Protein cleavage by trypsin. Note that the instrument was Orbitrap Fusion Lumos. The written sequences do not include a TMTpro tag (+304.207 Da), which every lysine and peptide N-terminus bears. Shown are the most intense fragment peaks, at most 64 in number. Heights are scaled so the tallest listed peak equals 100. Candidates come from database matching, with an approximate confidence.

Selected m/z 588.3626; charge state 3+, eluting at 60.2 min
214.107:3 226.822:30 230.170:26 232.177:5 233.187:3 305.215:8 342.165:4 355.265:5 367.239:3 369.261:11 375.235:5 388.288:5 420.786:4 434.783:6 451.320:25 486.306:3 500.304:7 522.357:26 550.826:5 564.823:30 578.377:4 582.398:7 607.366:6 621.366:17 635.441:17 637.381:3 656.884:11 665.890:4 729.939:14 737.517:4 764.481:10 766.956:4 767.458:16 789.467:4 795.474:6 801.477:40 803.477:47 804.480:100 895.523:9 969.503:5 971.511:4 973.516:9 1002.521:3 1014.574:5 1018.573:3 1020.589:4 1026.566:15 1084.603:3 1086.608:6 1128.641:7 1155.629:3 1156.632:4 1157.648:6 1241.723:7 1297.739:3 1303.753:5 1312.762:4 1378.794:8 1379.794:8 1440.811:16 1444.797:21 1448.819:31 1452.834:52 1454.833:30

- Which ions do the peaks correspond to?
  451.320 = y1 | 522.357 = y2 | 635.441 = y3 | 764.481 = y4 | 895.523 = y5 | 1026.566 = y6 | 737.517 = b1 | 369.261 = b1++ | 434.783 = b2++ | 500.304 = b3++ | 1128.641 = b4 | 564.823 = b4++ | 1241.723 = b5 | 621.366 = b5++ | 1312.762 = b6 | 656.884 = b6++ | 305.215 = cleaved tag

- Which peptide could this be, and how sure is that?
  KMMEIAK
Chance of being right: 99%

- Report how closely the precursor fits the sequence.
  The m/z calculates to 588.3628, so the error is -0.4 ppm.

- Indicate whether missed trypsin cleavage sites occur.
  1; cleavage was missed after K1.